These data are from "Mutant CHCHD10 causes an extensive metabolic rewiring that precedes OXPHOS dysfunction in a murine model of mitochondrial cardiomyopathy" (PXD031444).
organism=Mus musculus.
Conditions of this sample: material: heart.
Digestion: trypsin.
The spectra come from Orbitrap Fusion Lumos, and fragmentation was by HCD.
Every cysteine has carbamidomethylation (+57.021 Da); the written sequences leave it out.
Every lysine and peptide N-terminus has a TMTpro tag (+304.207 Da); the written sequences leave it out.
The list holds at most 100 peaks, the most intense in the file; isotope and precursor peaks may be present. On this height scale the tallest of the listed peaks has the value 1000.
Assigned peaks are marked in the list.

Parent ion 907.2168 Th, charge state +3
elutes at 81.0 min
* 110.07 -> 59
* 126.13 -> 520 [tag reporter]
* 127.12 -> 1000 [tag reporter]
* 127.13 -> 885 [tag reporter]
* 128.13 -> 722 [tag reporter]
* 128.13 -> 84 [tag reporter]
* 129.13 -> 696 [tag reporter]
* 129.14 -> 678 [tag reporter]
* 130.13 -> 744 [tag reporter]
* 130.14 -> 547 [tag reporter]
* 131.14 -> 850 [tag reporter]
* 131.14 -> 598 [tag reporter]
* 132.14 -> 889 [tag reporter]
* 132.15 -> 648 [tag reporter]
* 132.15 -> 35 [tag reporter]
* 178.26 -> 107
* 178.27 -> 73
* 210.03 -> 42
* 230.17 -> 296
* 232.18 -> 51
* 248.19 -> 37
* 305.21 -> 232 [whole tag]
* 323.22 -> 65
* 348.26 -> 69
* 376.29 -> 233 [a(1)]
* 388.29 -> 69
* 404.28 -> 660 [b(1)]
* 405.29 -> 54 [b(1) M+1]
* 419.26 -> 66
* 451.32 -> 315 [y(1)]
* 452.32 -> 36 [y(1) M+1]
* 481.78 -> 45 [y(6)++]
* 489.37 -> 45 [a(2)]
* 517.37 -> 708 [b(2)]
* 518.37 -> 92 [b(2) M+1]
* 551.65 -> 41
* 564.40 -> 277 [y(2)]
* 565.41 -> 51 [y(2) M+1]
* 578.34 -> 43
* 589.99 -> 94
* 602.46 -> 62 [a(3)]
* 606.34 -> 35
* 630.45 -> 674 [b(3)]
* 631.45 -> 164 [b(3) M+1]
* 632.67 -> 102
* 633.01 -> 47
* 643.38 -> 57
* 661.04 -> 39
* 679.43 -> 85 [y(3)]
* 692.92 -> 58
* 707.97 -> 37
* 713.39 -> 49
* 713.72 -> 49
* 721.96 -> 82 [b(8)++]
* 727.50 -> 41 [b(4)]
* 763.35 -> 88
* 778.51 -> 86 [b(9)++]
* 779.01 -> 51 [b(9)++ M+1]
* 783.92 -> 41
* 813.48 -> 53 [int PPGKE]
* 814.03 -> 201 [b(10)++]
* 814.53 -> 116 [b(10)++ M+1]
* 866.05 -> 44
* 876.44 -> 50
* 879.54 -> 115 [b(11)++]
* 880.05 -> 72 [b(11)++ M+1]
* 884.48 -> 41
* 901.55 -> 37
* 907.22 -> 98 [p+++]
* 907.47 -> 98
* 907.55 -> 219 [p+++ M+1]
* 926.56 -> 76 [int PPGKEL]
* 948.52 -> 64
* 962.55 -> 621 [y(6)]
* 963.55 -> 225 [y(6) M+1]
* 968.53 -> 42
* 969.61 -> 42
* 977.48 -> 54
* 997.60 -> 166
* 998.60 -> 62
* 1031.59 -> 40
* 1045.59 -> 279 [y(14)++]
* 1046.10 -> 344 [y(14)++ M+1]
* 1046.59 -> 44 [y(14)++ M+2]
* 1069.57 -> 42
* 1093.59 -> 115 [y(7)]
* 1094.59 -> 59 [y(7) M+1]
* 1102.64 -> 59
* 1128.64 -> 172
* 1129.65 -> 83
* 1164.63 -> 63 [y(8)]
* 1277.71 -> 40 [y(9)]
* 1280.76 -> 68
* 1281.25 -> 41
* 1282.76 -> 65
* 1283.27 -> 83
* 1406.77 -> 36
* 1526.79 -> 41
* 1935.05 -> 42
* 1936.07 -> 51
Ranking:
  VILPPGKELAMPGEDLK (confidence 99%)
PTMs: only the fixed ones
Chemical formula: C106[13C]21H214N22[15N]6O33S
Monoisotopic mass: 2718.6175 Da
Intensity explained: 83%
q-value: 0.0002
Source protein: Elongation factor Tu, mitochondrial (Tufm, Q8BFR5)
Protein positions: 389-405
Taxon: Mus musculus
Neutral mass: 2718.629 Da
Order taken from the database: P5-E8, P12-E14